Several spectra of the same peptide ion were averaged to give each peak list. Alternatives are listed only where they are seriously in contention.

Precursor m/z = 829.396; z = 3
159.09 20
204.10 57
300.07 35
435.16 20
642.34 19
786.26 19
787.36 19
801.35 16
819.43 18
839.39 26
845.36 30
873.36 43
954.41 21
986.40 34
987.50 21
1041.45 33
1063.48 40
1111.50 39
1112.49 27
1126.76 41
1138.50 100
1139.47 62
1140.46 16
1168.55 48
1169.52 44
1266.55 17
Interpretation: AYLDC[Carbamidomethyl]HLM[Oxidation]VTKPSDYVEPFGK
Match confidence: fairly confident
Monoisotopic mass: 2485.1658 Da
Explained intensity: 52%
Bonds covered: 8 of 20
Order not shown by the fragments: A1-Y2, L3-L7, M8-T10, Y15-F19, G20-K21
Annotated peaks:
| m/z | ion |
|---|---|
| 204.10 | y2 |
| 839.39 | y7 |
| 954.41 | y8 |
| 1041.45 | y9 |
| 1138.50 | y10 |
| 1266.55 | y11 |
| 1126.76 | y19^2 |
| 873.36 | b7 |
| 435.16 | a4 |
| 845.36 | a7 |
| 1139.47 | y10 isotope |

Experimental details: Organism(s): Zea mays. These are HCD spectra. Fragment tolerance: 0.5 m/z.